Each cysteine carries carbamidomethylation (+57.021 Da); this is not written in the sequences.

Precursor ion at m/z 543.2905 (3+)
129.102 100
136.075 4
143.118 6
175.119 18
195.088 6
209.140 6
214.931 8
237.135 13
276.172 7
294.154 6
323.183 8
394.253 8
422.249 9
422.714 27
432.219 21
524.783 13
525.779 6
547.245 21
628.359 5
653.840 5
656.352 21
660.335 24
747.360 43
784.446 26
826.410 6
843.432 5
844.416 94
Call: KMTLRPGPVTQEDR - 90%
PTMs: none
Calculated mass: 1626.8512 Da
Bond coverage: 4 of 13
Source protein: GON-4-like protein (GON4L, Q3T8J9)
Observed mass: 1626.850 Da
Stretches of unproven order: K1-G7, V9-T10, Q11-D13
Fragment annotation: 175.12 y1; 547.25 y4; 747.36 y6; 844.42 y7; 422.71 y7++; 784.45 b7; 826.41 y7-H2O

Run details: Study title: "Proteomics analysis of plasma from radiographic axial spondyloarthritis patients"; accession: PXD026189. organism=Homo sapiens. Sample conditions: material: depleted plasma; treatment: adalimumab; clinical group: axial spondyloarthritis, non-responder. Proteolytic enzyme: trypsin. The mass spectrometer used for acquisition was Q Exactive HF.